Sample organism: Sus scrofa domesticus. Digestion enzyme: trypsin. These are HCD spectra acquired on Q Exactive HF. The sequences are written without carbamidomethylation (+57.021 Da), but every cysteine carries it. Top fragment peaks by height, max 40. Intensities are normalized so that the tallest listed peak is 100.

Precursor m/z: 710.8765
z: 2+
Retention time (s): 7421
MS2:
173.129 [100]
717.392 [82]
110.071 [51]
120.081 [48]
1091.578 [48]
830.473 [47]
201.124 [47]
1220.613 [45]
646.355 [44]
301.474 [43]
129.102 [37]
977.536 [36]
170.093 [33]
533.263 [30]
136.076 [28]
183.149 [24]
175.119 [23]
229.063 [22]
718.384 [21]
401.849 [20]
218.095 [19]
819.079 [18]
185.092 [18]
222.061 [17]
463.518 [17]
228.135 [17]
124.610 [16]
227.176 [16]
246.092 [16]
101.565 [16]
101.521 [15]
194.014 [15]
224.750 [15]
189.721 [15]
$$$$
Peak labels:
175.119 y1
533.263 y5
646.355 y6
717.392 y7
830.473 y8
977.536 y9
1091.578 y10
1220.613 y11
201.124 b2
173.129 a2
120.081 immonium F
Interpretation: TVENFIALATGER [almost certain, 99%]
Theoretical neutral mass: 1419.7358 Da
Matched intensity: 52%
Residues whose order the peaks leave open: T1-V2, A9-E12